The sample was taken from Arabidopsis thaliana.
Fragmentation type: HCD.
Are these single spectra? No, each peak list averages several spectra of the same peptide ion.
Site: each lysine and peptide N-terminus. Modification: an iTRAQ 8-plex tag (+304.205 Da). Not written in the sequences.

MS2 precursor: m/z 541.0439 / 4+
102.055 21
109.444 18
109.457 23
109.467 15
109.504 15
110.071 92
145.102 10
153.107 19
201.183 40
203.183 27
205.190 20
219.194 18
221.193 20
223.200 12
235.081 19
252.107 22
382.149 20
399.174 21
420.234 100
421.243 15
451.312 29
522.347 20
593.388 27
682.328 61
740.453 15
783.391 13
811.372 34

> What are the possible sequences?
DFDEVLFNHFAAK [0.99]

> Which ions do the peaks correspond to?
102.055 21 imm(E)
109.444 18 ?
109.457 23 ?
109.467 15 ?
109.504 15 ?
110.071 92 imm(H)
145.102 10 ?
153.107 19 ?
201.183 40 ?
203.183 27 ?
205.190 20 ?
219.194 18 ?
221.193 20 ?
223.200 12 ?
235.081 19 ?
252.107 22 NH internal
382.149 20 ?
399.174 21 FNH internal
420.234 100 b1
421.243 15 b1 M+1
451.312 29 y1
522.347 20 y2
593.388 27 y3
682.328 61 b3
740.453 15 y4
783.391 13 ?
811.372 34 b4